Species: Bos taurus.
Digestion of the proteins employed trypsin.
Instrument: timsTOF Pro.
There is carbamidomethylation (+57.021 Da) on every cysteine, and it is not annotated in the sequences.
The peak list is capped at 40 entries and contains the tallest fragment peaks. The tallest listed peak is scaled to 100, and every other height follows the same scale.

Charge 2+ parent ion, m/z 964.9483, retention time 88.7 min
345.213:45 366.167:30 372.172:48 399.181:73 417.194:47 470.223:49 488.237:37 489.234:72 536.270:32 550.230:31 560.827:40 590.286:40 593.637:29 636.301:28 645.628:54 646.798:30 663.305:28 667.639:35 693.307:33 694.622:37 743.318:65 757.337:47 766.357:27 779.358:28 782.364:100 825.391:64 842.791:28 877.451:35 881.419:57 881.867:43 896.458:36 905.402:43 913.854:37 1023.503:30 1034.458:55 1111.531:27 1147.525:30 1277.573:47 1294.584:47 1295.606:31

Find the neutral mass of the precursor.
The value is 1927.882 Da, the product of (m/z − 1.00728) and 2.

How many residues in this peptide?
A total of 16 residues.

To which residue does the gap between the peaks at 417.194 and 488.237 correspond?
Gap: 71.043 | Match: alanine (A) | Residue mass: 71.037

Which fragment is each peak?
- y4, 550.230
- y5 +L, 663.305
- y7 +NQ, 905.402
- y8 +E, 1034.458
- y9 +I, 1147.525
- y10 +F, 1294.584
- b4, 417.194
- b5 +A, 488.237
- b7 +FF, 782.364
- y10-NH3, 1277.573
- b4-H2O, 399.181
- b5-H2O, 470.223
- b8-H2O, 877.451

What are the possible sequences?
- DTSLAFFIENQLQDCK, 0.99

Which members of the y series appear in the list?
y4, y5, y7, y8, y9 and y10.

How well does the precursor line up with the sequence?
Since the calculated m/z is 964.9566, the error works out to -8.6 ppm.

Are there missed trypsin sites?
No.

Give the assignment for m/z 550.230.
m/z 550.230 corresponds to y4, i.e. the last 4 residues (QDCK), charge 1+.